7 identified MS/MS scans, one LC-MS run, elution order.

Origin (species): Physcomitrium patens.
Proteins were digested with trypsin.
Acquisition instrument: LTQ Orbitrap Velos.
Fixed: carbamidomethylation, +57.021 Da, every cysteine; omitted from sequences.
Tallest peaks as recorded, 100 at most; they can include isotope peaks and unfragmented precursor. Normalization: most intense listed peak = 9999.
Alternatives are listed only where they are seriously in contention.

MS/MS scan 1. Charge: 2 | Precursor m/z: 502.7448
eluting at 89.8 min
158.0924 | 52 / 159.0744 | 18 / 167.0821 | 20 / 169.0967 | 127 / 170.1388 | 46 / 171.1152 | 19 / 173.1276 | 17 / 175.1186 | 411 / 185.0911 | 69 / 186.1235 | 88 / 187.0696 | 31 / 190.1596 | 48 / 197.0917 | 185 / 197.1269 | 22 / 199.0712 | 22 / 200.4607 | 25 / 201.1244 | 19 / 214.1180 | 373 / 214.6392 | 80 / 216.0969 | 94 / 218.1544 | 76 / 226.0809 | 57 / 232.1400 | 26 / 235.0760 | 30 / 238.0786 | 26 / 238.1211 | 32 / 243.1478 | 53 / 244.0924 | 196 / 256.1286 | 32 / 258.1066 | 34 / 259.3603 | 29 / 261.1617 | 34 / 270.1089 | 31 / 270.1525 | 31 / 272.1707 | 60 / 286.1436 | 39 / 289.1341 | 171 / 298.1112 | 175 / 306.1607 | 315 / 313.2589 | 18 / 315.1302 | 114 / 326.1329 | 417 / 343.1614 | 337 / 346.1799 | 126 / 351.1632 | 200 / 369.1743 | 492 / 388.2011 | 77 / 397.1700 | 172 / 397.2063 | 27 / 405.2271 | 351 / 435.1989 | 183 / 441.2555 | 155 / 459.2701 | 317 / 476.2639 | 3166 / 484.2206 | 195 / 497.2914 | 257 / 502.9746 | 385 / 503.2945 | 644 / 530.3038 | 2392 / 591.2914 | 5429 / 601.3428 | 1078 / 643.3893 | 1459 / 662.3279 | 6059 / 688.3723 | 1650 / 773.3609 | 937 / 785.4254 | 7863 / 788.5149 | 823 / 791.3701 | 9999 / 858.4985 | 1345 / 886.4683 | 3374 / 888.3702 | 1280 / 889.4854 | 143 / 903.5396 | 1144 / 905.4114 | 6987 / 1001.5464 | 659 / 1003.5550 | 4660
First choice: VNEADAVMR (99%)
Intensity explained: 53%; Stretches of unproven order: none
Peak identities: y(1)-NH3 at 158.09, int(AD-CO) at 159.07, y(1) at 175.12, a(2) at 186.12, int(AD) at 187.07, b(2)-NH3 at 197.09, b(2) at 214.12, int(NE-CO) at 216.10, int(NE-H2O) at 226.08, int(NE) at 244.09, int(ADA) at 258.11, y(2)-NH3 at 289.13, y(2) at 306.16, int(NEA) at 315.13, b(3)-NH3 at 326.13, b(3) at 343.16, y(3)-NH3 at 388.20, b(4)-NH3 at 397.17, y(3) at 405.23, y(4) at 476.26, y(5) at 591.29, y(6) at 662.33, y(7)-H2O at 773.36, y(7) at 791.37, y(8) at 905.41

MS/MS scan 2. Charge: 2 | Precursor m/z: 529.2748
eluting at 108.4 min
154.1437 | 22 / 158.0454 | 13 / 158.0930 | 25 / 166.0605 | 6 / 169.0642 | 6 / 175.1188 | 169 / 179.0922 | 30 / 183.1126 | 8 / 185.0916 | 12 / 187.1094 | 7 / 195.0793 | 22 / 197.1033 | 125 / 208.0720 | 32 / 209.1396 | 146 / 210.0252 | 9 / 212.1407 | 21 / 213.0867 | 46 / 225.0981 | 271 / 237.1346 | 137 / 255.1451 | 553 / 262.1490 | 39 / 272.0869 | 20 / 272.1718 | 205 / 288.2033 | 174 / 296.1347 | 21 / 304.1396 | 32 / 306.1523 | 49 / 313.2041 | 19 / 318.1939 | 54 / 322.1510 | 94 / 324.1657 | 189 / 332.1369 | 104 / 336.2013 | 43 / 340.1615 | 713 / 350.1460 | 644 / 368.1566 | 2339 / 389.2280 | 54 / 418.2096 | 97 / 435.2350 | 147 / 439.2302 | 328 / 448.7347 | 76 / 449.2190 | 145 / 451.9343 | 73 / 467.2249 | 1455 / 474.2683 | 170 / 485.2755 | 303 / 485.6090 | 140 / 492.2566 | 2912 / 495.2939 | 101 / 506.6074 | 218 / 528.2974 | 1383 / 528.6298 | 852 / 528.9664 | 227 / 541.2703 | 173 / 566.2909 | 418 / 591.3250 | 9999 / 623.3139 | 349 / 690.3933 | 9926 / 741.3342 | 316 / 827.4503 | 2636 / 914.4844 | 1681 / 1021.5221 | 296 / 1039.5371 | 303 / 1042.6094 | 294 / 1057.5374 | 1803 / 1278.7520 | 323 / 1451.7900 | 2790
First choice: (ac)-TSHVVGYPR (99%)
Intensity explained: 81%; Stretches of unproven order: none
Peak identities: y(1)-NH3 at 158.09, y(1) at 175.12, int(SH-CO) at 197.10, int(HV-CO) at 209.14, b(2)-H2O at 213.09, int(SH) at 225.10, int(HV) at 237.13, y(2)-NH3 at 255.15, y(2) at 272.17, int(SHV) at 324.17, int(HVV) at 336.20, a(3) at 340.16, b(3)-H2O at 350.15, b(3) at 368.16, y(3)-NH3 at 418.21, y(3) at 435.24, a(4) at 439.23, b(4)-H2O at 449.22, b(4) at 467.22, y(4) at 492.26, b(5) at 566.29, y(5) at 591.33, b(6) at 623.31, y(6) at 690.39, y(7) at 827.45, y(8) at 914.48, prec at 1057.54

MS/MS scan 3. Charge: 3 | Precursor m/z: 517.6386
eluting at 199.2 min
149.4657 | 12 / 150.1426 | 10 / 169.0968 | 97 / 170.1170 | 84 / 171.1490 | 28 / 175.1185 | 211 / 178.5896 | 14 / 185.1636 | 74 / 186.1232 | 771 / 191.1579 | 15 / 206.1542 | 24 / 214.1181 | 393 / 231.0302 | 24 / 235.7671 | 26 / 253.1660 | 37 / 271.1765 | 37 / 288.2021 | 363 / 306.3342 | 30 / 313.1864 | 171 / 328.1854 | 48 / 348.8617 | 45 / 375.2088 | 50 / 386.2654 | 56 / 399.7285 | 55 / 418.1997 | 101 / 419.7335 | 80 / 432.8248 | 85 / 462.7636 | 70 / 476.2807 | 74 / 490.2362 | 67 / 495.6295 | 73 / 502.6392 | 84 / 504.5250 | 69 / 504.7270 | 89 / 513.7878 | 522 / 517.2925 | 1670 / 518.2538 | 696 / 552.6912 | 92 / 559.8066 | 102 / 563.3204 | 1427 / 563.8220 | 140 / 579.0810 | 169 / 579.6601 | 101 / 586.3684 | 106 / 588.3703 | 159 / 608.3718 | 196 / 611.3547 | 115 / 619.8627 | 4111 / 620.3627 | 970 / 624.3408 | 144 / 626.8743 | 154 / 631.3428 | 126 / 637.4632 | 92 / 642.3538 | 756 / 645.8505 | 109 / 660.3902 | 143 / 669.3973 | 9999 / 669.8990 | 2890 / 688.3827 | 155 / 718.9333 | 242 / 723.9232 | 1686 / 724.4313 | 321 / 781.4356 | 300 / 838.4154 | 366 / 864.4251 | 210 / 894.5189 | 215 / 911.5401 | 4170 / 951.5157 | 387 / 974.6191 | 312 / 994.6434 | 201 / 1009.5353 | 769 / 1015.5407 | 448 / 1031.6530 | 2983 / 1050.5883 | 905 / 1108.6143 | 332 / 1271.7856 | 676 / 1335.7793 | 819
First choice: NVVLVDIRPQELR (99%)
Intensity explained: 67%; Stretches of unproven order: P9-E11
Peak identities: y(1) at 175.12, a(2) at 186.12, b(2) at 214.12, y(2)-NH3 at 271.18, y(2) at 288.20, b(3) at 313.19, int(LVD) at 328.19, y(6) 2+ at 399.73, y(8) 2+ at 513.79, y(9) 2+ at 563.32, y(9) 2+ iso1 at 563.82, y(10)-NH3 2+ at 611.35, y(10) 2+ at 619.86, y(10) 2+ iso1 at 620.36, y(5)-H2O at 624.34, y(5) at 642.35, y(11)-H2O 2+ at 660.39, y(11) 2+ at 669.40, y(11) 2+ iso1 at 669.90, y(12) 2+ at 718.93, y(6)-NH3 at 781.44, y(7)-NH3 at 894.52, y(7) at 911.54, y(8)-NH3 at 1009.54, y(9)-NH3 at 1108.61

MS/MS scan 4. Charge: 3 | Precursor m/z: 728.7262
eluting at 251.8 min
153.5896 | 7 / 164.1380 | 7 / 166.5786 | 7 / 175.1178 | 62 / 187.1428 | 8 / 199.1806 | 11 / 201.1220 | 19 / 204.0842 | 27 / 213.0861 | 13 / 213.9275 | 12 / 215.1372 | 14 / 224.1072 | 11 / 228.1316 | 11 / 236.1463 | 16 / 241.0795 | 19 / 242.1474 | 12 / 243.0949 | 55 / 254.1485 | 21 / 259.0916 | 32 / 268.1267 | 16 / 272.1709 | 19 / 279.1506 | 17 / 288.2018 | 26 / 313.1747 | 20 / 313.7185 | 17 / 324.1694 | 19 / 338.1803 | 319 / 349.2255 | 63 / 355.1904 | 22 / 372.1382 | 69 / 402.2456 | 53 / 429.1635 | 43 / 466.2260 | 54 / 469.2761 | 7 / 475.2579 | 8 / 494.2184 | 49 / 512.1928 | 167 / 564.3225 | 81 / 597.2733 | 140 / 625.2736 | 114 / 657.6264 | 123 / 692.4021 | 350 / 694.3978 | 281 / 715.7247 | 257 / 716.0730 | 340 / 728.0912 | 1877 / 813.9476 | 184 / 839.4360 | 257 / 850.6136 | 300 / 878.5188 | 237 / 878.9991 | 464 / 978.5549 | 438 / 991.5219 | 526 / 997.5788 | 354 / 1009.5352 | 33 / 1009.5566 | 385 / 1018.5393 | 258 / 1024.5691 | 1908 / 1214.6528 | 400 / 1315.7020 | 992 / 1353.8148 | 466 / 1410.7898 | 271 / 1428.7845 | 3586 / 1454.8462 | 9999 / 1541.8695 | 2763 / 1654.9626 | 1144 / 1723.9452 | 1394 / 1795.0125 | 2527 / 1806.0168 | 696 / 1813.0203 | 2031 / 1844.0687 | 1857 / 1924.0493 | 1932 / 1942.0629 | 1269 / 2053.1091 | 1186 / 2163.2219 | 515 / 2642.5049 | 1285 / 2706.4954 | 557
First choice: (ac)-AEEGTLILTSSAISNGGRIPR (90%)
Intensity explained: 41%; Stretches of unproven order: A1-E2, S10-I19
Peak identities: y(1) at 175.12, int(TL-CO) at 187.14, int(IS) at 201.12, int(TL) at 215.14, int(EE-H2O) at 241.08, b(2) at 243.09, int(EE) at 259.09, y(2) at 272.17, b(3) at 372.14, b(4) at 429.16, b(5)-H2O at 512.19, b(6)-H2O at 625.27, y(12) at 1214.65, y(13) at 1315.70, y(14) at 1428.78, y(15) at 1541.87, y(16) at 1654.96, y(18)-H2O at 1795.01, y(18) at 1813.02, y(19)-H2O at 1924.05, y(19) at 1942.06, y(20)-H2O at 2053.11

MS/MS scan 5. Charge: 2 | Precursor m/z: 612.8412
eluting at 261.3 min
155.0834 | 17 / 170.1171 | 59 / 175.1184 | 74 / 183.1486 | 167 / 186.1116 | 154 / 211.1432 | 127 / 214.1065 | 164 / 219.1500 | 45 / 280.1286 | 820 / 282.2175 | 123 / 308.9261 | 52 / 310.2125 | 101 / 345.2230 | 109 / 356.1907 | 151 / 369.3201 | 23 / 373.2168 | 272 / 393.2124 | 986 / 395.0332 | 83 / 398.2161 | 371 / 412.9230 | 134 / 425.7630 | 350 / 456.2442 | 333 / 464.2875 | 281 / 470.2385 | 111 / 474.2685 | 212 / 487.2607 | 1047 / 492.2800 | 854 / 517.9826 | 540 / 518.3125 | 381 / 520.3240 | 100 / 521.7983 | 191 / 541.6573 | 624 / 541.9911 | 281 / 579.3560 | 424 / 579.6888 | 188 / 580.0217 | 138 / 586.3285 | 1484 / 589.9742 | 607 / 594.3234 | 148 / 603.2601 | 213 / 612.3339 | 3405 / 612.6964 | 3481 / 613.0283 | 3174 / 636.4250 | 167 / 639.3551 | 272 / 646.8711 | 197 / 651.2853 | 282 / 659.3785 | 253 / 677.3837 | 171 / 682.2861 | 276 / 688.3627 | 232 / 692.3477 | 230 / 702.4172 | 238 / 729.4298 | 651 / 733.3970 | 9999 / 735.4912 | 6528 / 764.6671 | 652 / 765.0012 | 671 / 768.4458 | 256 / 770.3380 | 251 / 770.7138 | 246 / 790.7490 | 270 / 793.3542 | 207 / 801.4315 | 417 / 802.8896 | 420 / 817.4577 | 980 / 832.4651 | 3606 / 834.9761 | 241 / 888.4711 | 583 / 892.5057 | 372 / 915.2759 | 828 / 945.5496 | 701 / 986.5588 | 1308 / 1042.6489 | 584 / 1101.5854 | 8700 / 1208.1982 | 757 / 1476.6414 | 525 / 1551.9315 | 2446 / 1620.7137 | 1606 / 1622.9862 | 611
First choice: (pyro)-QAPLVFVNPTR (99%)
Intensity explained: 30%; Stretches of unproven order: Q1-P3, P9-T10
Peak identities: a(2) at 155.08, y(1) at 175.12, b(3) at 280.13, int(PLV) at 310.21, y(3)-NH3 at 356.19, y(3) at 373.22, b(4) at 393.21, a(5) at 464.29, y(4)-NH3 at 470.24, b(5)-H2O at 474.27, y(4) at 487.26, b(5) at 492.28, y(5) at 586.33, y(6) at 733.40, y(7) at 832.47, y(8) at 945.55

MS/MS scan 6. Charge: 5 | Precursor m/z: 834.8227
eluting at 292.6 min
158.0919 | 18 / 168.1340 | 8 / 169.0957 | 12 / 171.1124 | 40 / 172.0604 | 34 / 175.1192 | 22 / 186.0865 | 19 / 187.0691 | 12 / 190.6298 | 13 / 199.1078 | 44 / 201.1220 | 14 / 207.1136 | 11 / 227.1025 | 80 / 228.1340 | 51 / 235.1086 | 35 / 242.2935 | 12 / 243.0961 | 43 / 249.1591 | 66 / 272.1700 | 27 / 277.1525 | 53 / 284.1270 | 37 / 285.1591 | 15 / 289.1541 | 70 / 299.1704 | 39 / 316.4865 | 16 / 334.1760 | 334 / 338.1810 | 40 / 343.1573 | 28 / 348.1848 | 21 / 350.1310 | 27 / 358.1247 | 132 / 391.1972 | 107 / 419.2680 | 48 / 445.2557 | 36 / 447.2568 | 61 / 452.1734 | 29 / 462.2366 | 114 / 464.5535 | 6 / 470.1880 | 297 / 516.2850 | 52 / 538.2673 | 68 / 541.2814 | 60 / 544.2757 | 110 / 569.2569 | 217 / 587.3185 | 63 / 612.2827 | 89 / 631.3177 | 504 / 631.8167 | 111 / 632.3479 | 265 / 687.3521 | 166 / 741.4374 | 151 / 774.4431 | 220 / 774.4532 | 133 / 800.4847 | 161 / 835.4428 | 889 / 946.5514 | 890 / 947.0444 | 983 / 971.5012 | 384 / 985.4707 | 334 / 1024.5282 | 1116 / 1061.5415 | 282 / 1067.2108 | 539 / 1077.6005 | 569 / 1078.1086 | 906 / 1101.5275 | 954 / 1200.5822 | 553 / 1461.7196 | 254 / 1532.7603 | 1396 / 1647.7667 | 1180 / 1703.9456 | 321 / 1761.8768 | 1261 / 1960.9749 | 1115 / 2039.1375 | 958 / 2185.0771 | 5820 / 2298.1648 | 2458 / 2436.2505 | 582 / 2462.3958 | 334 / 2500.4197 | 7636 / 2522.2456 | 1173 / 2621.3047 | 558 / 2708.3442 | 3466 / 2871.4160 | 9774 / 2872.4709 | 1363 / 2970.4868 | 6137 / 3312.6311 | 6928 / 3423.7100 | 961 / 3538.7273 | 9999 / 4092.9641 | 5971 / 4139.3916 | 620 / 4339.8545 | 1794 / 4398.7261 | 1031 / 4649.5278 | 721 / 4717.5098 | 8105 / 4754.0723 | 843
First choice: VAYLNAPEGGEVVYSVSHLHSSILDASIWGEDGRLICR (90%)
Intensity explained: 59%; Stretches of unproven order: V1-A2, N5-A6, P7-E8, G9-E11, S17-H18, S22-L24, S27-I28, G30-D32, G33-C37
Peak identities: y(1)-NH3 at 158.09, int(AP) at 169.10, b(2) at 171.11, y(1) at 175.12, int(NA) at 186.09, int(EG) at 187.07, int(PE-CO) at 199.11, int(SI) at 201.12, int(AY-CO) at 207.11, int(PE) at 227.10, int(LN) at 228.13, int(AY) at 235.11, int(YL-CO) at 249.16, int(YL) at 277.15, int(LNA) at 299.17, b(3) at 334.18, int(SHL) at 338.18, int(YLN) at 391.20, b(4) at 447.26, int(AYLN) at 462.24, int(PEGGE) at 470.19, y(9) 2+ at 538.27, b(5)-NH3 at 544.28, int(PEGGEV) at 569.26, y(10) 2+ at 631.32, y(10) 2+ iso1 at 631.82, b(6) at 632.35, y(6) at 774.44, y(18) 2+ at 1024.53, b(11) at 1101.53, b(12) at 1200.58, y(12) at 1461.72, y(13) at 1532.76, y(14) at 1647.77, y(17) at 1960.97, y(19) at 2185.08, y(20) at 2298.16, y(22) at 2522.25, y(23) at 2621.30, y(24) at 2708.34, y(25) at 2871.42, y(26) at 2970.49, y(30) at 3312.63, y(31)-H2O at 3423.71, y(32) at 3538.73

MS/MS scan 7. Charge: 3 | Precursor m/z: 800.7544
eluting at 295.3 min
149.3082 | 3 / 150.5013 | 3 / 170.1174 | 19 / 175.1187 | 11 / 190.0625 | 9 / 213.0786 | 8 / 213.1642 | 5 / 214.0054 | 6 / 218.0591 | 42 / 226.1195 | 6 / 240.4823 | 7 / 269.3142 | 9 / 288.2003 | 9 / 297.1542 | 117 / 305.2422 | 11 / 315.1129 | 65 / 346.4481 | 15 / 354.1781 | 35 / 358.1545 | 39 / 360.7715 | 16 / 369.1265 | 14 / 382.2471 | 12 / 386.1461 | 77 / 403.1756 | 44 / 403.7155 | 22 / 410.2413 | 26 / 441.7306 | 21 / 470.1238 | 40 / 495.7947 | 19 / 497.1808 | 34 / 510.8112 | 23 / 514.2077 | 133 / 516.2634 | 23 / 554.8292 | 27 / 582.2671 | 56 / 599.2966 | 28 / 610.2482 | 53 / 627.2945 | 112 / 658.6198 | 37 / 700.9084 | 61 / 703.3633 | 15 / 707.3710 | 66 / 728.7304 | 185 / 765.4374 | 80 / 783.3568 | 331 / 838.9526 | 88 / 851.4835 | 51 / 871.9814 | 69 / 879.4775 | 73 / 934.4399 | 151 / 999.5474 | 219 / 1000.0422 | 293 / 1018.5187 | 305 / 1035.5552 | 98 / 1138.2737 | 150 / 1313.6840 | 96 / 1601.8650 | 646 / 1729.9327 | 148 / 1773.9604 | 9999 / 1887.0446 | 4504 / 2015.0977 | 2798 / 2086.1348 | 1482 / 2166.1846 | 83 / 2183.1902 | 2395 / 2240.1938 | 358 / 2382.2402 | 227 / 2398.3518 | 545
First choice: CGPAQLPFELLRPFSTPGVTGR (90%)
Intensity explained: 87%; Stretches of unproven order: F8-E9, L10-R12, P13-G21
Peak identities: y(1) at 175.12, a(2) at 190.06, b(2) at 218.06, int(GPA) at 226.12, int(PAQ) at 297.15, b(3) at 315.11, int(GPAQ) at 354.18, a(4) at 358.15, b(4) at 386.15, int(PAQL) at 410.24, b(5)-NH3 at 497.18, b(5) at 514.21, a(6) at 599.30, b(6) at 627.29, y(13) 2+ at 700.91, y(15) 2+ at 838.95, y(18)-NH3 2+ at 999.55, y(18)-NH3 2+ iso1 at 1000.04, y(10) at 1018.52, y(16) at 1773.96, y(17) at 1887.04, y(18) at 2015.10, y(19) at 2086.13, y(20)-NH3 at 2166.18, y(20) at 2183.19, y(21) at 2240.19